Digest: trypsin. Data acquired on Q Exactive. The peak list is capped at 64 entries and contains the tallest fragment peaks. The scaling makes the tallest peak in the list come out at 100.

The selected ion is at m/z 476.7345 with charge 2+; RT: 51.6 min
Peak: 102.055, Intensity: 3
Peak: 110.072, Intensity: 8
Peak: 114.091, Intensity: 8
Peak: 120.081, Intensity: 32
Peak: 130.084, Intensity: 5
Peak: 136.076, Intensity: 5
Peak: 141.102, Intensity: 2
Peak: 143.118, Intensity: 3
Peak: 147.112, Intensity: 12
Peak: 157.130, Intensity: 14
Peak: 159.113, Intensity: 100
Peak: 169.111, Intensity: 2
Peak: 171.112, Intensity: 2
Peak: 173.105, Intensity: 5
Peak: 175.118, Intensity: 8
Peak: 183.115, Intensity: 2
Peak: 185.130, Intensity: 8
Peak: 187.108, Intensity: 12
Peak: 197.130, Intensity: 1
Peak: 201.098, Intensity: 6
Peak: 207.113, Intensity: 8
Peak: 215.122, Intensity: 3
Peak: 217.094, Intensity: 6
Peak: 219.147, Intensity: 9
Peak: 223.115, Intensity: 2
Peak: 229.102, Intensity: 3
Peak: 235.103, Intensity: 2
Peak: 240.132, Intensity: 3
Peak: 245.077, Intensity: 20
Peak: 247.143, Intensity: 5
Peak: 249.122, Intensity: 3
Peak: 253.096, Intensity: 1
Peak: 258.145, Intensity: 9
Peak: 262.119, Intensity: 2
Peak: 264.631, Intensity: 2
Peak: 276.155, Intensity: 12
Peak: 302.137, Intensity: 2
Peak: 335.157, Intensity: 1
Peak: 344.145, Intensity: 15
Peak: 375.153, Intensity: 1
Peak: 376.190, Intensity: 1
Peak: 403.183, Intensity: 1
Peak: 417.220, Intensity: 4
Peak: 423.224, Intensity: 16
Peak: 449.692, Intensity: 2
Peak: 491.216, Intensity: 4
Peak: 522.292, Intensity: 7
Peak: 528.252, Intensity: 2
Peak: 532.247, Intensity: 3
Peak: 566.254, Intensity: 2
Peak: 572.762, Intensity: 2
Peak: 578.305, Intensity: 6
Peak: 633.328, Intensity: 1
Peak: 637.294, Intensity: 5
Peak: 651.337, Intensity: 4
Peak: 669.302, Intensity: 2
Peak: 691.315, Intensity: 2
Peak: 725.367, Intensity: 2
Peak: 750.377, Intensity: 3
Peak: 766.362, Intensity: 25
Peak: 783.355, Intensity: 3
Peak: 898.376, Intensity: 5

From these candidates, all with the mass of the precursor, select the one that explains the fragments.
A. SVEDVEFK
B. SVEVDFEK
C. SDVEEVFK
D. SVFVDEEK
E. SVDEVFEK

Answer E: SVDEVFEK. The matched b and y ions number 5 for A, 5 for B, 4 for C, 4 for D and 8 for E.

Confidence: 99%
Fragment assignments: 102.055 = E immonium; 120.081 = F immonium; 130.084 = y1-NH3; 147.112 = y1; 159.113 = a2; 187.108 = b2; 245.077 = internal DE; 247.143 = internal VF; 258.145 = y2-H2O; 276.155 = y2; 302.137 = b3; 344.145 = internal VDE; 423.224 = y3; 491.216 = internal DEVF; 522.292 = y4; 633.328 = y5-H2O; 651.337 = y5; 766.362 = y6
Likely also present: ALVFVDNHDNQR, 3+, precursor 476.57. Ions: 175.118 = y1; 185.130 = b2; 417.220 = y3; 532.247 = y4; 669.302 = y5; 898.376 = y7